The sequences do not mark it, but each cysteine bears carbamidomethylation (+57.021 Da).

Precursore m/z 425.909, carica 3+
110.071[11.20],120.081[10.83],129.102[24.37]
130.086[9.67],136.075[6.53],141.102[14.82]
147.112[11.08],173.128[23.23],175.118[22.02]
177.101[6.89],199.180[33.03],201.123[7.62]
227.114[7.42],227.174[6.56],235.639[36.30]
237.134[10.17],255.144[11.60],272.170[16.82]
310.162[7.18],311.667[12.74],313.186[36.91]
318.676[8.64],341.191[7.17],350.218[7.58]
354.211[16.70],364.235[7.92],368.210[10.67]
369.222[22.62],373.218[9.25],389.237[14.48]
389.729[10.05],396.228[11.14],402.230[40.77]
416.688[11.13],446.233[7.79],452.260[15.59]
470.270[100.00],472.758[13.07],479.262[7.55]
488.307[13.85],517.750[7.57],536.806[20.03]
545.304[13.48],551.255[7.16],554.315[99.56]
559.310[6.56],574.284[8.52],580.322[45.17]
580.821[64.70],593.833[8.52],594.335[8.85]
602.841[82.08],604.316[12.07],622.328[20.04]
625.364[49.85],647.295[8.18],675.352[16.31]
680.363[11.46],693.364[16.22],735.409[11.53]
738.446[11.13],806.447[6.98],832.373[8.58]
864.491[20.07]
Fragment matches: 175.118 y1 +R; 272.170 y2 +P; 373.218 y3 +T; 470.270 y4 +P; 235.639 y4(2+); 864.491 y8; 554.315 y10(2+) +SR; 602.841 y11(2+) +P; 402.230 y11(3+); 255.144 b5(2+); 693.364 b7 +PS; 806.447 b8 +L; 452.260 y4-H2O; 593.833 y11-H2O(2+); 675.352 b7-H2O; 141.102 a2; 173.128 int. SL-CO; 201.123 int. SL; 341.191 int. PSR; 622.328 int. PSRPPS; 594.335 y11-H2O(2+) isotope
Leading candidate: APSRPPSLPTPR (confidence 99%)
Modified residues: none
Formula: C56H94N18O16
Backbone bonds with an ion: 9 of 11
Species: Homo sapiens
Measured neutral mass: 1274.705 Da
Residues whose order the peaks leave open: S3-R4, P6-S7

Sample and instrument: The sample material stems from Homo sapiens. Fragmentation | HCD.